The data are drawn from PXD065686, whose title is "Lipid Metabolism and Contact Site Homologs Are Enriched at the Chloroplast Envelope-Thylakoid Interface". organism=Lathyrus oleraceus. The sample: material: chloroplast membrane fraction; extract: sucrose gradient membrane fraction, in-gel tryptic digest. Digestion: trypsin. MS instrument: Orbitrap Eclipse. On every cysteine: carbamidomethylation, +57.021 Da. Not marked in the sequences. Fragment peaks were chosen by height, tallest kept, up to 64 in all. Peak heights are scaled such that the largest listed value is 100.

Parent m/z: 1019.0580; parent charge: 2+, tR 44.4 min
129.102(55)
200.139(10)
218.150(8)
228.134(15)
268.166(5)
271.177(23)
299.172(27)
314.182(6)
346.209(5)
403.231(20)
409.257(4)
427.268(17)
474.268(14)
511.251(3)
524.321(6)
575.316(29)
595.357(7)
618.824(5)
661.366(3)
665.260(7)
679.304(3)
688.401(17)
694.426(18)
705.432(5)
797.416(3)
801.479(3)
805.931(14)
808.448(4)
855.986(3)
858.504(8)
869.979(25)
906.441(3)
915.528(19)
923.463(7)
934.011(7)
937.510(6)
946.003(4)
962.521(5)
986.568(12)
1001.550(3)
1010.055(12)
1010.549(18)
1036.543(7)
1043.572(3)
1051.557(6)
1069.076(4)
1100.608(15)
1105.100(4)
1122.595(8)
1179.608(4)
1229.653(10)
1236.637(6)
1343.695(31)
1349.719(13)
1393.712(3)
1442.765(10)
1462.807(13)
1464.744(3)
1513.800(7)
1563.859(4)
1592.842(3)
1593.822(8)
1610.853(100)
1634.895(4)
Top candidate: LGGAKPAVNENAGGIITAGQAK
Confidence: 99%
Chemical formula: C87H149N27O29 | Monoisotopic mass: 2036.1015 Da | Precursor error: -0.0 ppm | Matched intensity: 92% | Measured neutral mass: 2036.101 Da
Identified fragments:
129.102(55) (y1-H2O)
200.139(10) (a3)
218.150(8) (y2)
228.134(15) (b3)
268.166(5) (int. PAV)
271.177(23) (a4)
299.172(27) (b4)
314.182(6) (int. GGAK)
346.209(5) (y3)
403.231(20) (y4)
409.257(4) (b5-H2O)
427.268(17) (b5)
474.268(14) (y5)
511.251(3) (int. PAVNE)
524.321(6) (b6)
575.316(29) (y6)
595.357(7) (b7)
618.824(5) (b14(2+))
661.366(3) (?)
665.260(7) (?)
679.304(3) (?)
688.401(17) (y7)
694.426(18) (b8)
705.432(5) (?)
797.416(3) (y17-NH3(2+))
801.479(3) (y8)
805.931(14) (y17(2+))
808.448(4) (?)
855.986(3) (?)
858.504(8) (y9)
869.979(25) (y18(2+))
906.441(3) (?)
915.528(19) (y10)
923.463(7) (?)
934.011(7) (y20(2+))
937.510(6) (b10)
946.003(4) (b21(2+))
962.521(5) (y21(2+))
986.568(12) (y11)
1001.550(3) (?)
1010.055(12) (prec-H2O(2+))
1010.549(18) (prec-NH3(2+))
1036.543(7) (?)
1043.572(3) (?)
1051.557(6) (b11)
1069.076(4) (?)
1100.608(15) (y12)
1105.100(4) (?)
1122.595(8) (b12)
1179.608(4) (b13)
1229.653(10) (y13)
1236.637(6) (b14)
1343.695(31) (y14)
1349.719(13) (b15)
1393.712(3) (?)
1442.765(10) (y15)
1462.807(13) (b16)
1464.744(3) (?)
1513.800(7) (y16)
1563.859(4) (b17)
1592.842(3) (y17-H2O)
1593.822(8) (y17-NH3)
1610.853(100) (y17)
1634.895(4) (b18)